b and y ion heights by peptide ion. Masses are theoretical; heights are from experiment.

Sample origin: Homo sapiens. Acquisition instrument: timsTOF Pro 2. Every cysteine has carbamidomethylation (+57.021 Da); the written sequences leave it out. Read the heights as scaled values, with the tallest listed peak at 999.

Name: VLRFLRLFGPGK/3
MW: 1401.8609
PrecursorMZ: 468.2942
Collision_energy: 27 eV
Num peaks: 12
301.19 547 y3
393.26 745 b6^2+
449.80 373 b7^2+
505.28 393 y5
516.33 348 b4
517.81 442 y9^2+
551.85 999 b9^2+
618.36 343 y6
628.88 815 b11^2+
629.41 442 b5
652.40 129 y11^2+
774.46 408 y7

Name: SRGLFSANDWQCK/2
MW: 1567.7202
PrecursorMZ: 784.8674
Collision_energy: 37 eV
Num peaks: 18
307.14 710 y2
414.25 820 b4
435.20 455 y3
561.31 627 b5
621.28 723 y4
648.35 510 b6
719.38 792 b7
736.31 448 y5
833.43 510 b8
850.35 393 y6
921.39 400 y7
948.45 517 b9
1008.42 620 y8
1134.53 503 b10
1155.49 386 y9
1262.59 999 b11
1325.59 338 y11
1422.62 248 b12

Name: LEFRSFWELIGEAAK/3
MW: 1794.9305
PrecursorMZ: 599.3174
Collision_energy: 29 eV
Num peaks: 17
289.19 380 y3
351.21 387 y7^2+
390.20 394 b3
475.25 999 y5
483.75 483 b7^2+
548.27 398 b8^2+
588.34 457 y6
604.81 428 b9^2+
701.42 295 y7
703.88 335 y12^2+
777.41 210 y13^2+
780.40 439 b6
830.46 313 y8
841.93 343 y14^2+
966.48 273 b7
1095.53 302 b8
1208.61 184 b9

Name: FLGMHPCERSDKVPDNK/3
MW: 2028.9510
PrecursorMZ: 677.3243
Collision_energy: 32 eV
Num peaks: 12
261.16 647 y2
261.16 895 b2
318.18 871 b3
473.24 616 y4
572.30 464 y5
586.28 999 b5
683.33 184 b6
722.85 759 y12^2+
791.38 879 y13^2+
885.41 831 y15^2+
885.41 839 b15^2+
942.43 72 b16^2+

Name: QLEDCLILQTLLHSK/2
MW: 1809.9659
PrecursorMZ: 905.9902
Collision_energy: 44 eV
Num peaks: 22
234.14 559 y2
242.15 40 b2
371.19 338 b3
371.20 409 y3
484.29 275 y4
486.22 999 b4
597.37 84 y5
646.25 164 b5
698.42 621 y6
759.33 266 b6
826.48 360 y7
872.42 355 b7
939.56 369 y8
985.50 391 b8
1052.65 462 y9
1113.56 129 b9
1165.73 320 y10
1214.61 271 b10
1325.76 93 y11
1440.78 84 b12
1440.79 222 y12
1569.83 133 y13

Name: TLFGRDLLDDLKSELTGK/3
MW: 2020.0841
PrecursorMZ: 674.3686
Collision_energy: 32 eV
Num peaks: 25
215.14 480 b2
362.21 516 b3
381.72 454 y7^2+
438.26 549 y8^2+
458.77 476 b8^2+
495.78 410 y9^2+
547.31 196 y5
553.29 389 y10^2+
609.83 487 y11^2+
634.34 999 y6
666.37 668 y12^2+
690.36 280 b6
762.44 432 y7
802.42 287 b14^2+
803.44 312 b7
875.52 345 y8
903.98 443 y16^2+
909.49 261 b16^2+
916.53 276 b8
938.00 272 b17^2+
990.55 309 y9
1031.55 316 b9
1105.57 138 y10
1146.58 352 b10
1259.66 421 b11